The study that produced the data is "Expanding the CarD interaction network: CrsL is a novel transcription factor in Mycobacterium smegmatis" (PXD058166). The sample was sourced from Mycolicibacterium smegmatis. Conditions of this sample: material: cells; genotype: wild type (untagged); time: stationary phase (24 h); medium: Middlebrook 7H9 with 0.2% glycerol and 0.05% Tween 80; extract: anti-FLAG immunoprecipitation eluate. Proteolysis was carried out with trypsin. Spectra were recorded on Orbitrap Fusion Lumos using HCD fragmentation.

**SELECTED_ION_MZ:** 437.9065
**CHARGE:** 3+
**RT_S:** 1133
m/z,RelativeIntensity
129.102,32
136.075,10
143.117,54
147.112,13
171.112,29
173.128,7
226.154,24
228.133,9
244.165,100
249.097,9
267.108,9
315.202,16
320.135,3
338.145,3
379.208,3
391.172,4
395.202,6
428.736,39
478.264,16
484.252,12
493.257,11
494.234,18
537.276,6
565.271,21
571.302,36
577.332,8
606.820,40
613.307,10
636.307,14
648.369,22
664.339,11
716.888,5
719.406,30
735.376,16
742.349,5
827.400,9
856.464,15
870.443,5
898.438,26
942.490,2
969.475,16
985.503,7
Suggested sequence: VAGVEHAAVYAPK (99%)
Mods: none
Elemental formula: C60H94N16O17
Bond coverage: 12 of 12
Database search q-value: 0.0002
From protein: 3-oxoacyl-(Acyl-carrier-protein) synthase 1 KasA (kasA, I7FPP0)
Protein positions: 328-340
Organism: Mycolicibacterium smegmatis
Measured neutral mass: 1310.698 Da
Fragment annotation: y1 147.112, y2 244.165, y3 315.202, y4 478.264, y5 577.332, y6 648.369, y7 719.406, y8 856.464, y8^2 428.736, y9 985.503, y9^2 493.257, y11^2 571.302, y12^2 606.820, b2 171.112, b3 228.133, b7 664.339, b8 735.376, y1-18 129.102, y2-18 226.154, y9-18^2 484.252, a2 143.117, internal-EH-18 249.097, internal-EH 267.108, internal-EHA-18 320.135, internal-EHA 338.145, internal-HAAV 379.208, imm(Y) 136.075